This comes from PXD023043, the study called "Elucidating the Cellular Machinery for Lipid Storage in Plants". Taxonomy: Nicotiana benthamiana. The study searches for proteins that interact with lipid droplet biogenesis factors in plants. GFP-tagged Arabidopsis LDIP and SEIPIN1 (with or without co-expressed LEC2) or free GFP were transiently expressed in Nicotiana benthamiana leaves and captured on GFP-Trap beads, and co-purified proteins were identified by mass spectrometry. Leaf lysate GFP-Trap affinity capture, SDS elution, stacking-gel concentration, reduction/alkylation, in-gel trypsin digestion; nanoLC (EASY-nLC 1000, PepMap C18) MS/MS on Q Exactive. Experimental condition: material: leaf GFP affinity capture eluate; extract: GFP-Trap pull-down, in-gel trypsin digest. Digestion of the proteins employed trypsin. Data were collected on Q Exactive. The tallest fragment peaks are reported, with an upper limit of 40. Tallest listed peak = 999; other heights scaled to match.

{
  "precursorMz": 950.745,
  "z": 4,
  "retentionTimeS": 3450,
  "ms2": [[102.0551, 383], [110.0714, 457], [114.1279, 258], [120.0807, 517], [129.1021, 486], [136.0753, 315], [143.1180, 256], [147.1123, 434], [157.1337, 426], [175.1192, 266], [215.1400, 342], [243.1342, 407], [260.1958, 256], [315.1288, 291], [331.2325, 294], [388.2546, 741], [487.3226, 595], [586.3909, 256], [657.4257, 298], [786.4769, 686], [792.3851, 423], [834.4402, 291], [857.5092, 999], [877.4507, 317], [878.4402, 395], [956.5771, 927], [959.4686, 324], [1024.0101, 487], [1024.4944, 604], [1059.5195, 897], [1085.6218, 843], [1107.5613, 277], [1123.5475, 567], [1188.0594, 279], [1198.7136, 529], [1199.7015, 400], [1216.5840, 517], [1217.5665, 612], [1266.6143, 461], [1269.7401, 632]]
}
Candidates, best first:
1. LIQHENVTATPHLGASTM(ox)EAQEGVAIEVAEAVVGALK [98%]
Modified residues: oxidation on M18
Formula: C164H271N45O56S
Calculated monoisotopic mass: 3798.9462 Da
Bonds covered: 21 of 36
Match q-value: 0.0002
Order not fixed by the main ion series: L1-V7, T8-T10, P11-M18
Fragment assignments: 147.1123 y1; 260.1958 y2; 331.2325 y3; 388.2546 y4; 487.3226 y5; 586.3909 y6; 657.4257 y7; 786.4769 y8; 857.5092 y9; 956.5771 y10; 1085.6218 y11; 1198.7136 y12; 1269.7401 y13; 834.4402 b7; 1107.5613 b10; 959.4686 b18++; 1024.0101 b19++; 1059.5195 b20++; 1123.5475 b21++; 1188.0594 b22++; 792.3851 b22+++; 1216.5840 b23++; 129.1021 y1-H2O; 877.4507 b17-NH3++; 215.1400 internal IE-CO; 243.1342 internal IE; 315.1288 internal QEG; 102.0551 Imm-E; 110.0714 Imm-H